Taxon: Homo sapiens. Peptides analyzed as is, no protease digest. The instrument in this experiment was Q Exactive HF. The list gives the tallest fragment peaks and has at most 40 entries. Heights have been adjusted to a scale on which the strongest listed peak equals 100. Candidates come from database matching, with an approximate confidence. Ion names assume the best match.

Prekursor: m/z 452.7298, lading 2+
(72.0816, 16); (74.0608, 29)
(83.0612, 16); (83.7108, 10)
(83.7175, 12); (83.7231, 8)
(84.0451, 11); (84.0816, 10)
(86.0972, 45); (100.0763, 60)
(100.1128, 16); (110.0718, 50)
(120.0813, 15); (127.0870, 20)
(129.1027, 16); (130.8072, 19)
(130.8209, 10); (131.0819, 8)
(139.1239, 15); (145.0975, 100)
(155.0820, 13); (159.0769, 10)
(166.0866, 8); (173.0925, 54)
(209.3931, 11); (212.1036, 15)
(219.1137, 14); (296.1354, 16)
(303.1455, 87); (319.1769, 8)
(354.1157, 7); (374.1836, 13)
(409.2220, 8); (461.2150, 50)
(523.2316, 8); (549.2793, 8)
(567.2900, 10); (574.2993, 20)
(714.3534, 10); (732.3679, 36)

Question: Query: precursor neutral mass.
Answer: The m/z less the proton mass (1.00728), all multiplied by 2, is 903.445 Da.

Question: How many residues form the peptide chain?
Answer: A total of 9 residues.

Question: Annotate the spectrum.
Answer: a2 145.0975 | y2 303.1455 | b2 173.0925 | y4 461.2150 | imm(H) 110.0718 | imm(L/I) 86.0972 | y7 732.3679 | imm(T) 74.0608 | y5 574.2993 | internal SAH 296.1354 | b3-H2O 212.1036 | imm(F) 120.0813 | y3 374.1836 | b2-H2O 155.0820 | internal TG 159.0769 | y7-H2O 714.3534 | internal TG-CO 131.0819 | y1 166.0866 | internal LSAH 409.2220

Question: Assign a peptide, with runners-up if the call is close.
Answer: ATGTLSAHF
Confidence: 99%
Could also be: none close

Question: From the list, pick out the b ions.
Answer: b2.

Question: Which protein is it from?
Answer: Signal transducer and activator of transcription 5A (STAT5A, P42229), residues 408 to 416; it is shared, with other genes numbering 1.

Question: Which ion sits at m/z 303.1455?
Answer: Peak at m/z 303.1455, assigned y2: the last 2 residues (HF), charge 1+.

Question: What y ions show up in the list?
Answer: y1, y2, y3, y4, y5 and y7.